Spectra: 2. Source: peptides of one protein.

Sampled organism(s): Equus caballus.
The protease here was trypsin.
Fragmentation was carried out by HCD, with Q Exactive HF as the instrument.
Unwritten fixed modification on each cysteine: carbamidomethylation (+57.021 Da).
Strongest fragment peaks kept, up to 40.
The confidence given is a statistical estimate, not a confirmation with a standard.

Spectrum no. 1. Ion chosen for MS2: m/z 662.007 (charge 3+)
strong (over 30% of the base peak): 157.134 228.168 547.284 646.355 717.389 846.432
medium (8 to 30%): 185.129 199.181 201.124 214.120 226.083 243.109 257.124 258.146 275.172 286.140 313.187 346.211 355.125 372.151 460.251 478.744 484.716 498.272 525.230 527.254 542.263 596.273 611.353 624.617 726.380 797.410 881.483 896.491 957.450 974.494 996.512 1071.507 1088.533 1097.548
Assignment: AIQQGIDAVNQEAVSNAQK
Match confidence: 0.99
Peak identities: 717.389 (y7), 547.284 (y5), 646.355 (y6), 846.432 (y8), 157.134 (a2), 243.109 (internal-NQ), 797.410 (b8), 1088.533 (y10), 498.272 (b5), 974.494 (y9), 185.129 (b2), 460.251 (y4), 214.120 (internal-VN), 257.124 (internal-QQ), 478.744 (y9-H2O^2+), 313.187 (b3), 726.380 (b7), 372.151 (internal-NQE), 346.211 (y3), 286.140 (internal-GID), 896.491 (b9), 1071.507 (y10-NH3), 611.353 (b6), 275.172 (y2), 258.146 (y2-NH3)

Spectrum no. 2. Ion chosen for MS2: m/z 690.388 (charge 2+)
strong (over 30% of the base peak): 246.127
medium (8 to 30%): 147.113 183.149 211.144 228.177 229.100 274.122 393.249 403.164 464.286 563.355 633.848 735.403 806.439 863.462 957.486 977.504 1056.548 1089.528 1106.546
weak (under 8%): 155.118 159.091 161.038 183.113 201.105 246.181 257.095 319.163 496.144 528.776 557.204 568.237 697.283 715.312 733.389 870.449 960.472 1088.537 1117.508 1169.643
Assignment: IPIVSHAMLVGDK
Match confidence: 0.99
Peak identities: 633.848 (y12^2+), 211.144 (b2), 147.113 (y1), 1056.548 (y10), 957.486 (y9), 183.149 (a2), 1169.643 (y11), 319.163 (y3), 733.389 (y7), 870.449 (y8), 528.776 (y10^2+)
Probable co-eluting peptide: CLENGAGDVAFVK, 2+, precursor 690.33. Ions: 246.181 (y2), 274.122 (b2), 393.249 (y3), 403.164 (b3), 464.286 (y4), 563.355 (y5), 735.403 (y7), 806.439 (y8), 863.462 (y9), 977.504 (y10), 1106.546 (y11)

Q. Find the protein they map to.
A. long-chain-fatty-acid--CoA ligase (ACSBG2, A0A3Q2H0M2).

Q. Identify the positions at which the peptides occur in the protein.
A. IPIVSHAMLVGDK (525-537), AIQQGIDAVNQEAVSNAQK (594-612).

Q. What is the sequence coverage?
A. 5% of the protein: 32 of 654 residues.